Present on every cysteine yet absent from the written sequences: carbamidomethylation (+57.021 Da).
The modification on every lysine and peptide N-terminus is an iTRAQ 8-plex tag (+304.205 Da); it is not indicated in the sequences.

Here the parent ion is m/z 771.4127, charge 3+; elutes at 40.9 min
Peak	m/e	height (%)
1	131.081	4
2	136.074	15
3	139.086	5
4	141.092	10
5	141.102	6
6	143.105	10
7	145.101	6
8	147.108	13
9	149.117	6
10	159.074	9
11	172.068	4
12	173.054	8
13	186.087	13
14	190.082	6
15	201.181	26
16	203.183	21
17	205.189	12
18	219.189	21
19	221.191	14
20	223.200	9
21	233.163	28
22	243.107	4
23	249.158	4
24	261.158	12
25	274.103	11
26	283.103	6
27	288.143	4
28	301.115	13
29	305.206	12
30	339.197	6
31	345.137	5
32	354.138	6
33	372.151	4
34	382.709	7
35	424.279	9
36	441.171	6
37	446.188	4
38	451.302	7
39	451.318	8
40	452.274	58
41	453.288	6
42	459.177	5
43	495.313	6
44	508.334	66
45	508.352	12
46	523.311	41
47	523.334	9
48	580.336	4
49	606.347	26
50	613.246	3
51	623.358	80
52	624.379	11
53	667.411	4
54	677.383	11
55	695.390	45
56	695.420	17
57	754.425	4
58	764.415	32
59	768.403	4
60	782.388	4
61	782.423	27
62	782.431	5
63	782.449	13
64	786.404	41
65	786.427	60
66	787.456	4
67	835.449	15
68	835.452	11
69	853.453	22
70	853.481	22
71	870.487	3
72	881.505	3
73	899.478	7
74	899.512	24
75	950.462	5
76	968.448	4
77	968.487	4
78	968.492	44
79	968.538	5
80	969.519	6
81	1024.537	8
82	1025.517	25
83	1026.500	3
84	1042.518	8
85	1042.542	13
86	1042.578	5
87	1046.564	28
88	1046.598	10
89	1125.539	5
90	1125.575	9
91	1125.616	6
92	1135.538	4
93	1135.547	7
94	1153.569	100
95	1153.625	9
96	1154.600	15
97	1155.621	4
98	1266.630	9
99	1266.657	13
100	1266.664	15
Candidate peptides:
* FATASADGQIFIYDGK (confidence 99%)
Mods: only the fixed ones
Monoisotopic mass: 2311.2310 Da
Matched intensity: 58%
Bonds covered: 14 of 15
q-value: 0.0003
Species: Mus musculus
Precursor neutral mass: 2311.216 Da
Order not shown by the fragments: T3-A4
Peak labels: y1+ (451.318); y2+ (508.334); y3+ (623.358); y4+ (786.427); y5+ (899.512); y6+ (1046.598); y7++ (580.336); b1+ (452.274); b2+ (523.311); b4+ (695.390); b5+ (782.431); b6+ (853.481); b7+ (968.492); b8+ (1025.517); b9+ (1153.569); b10+ (1266.664); y5-H2O+ (881.505); b3-H2O+ (606.347); b4-H2O+ (677.383); b5-H2O+ (764.415); b6-H2O+ (835.452); b9-H2O+ (1135.547); a1+ (424.279); a9+ (1125.575); internal AS-CO (131.081); internal AS (159.074); internal DG (173.054); internal GQ (186.087); internal IF-CO (233.163); internal IF (261.158); internal SAD (274.103); internal DGQ (301.115); internal ASAD (345.137); internal ADGQ (372.151); Y immonium (136.074)

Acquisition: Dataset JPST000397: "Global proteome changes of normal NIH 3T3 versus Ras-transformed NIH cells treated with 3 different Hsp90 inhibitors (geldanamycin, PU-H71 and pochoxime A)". This sample is of Mus musculus origin. Proteins were cut into peptides with trypsin. These spectra were measured on TripleTOF 5600.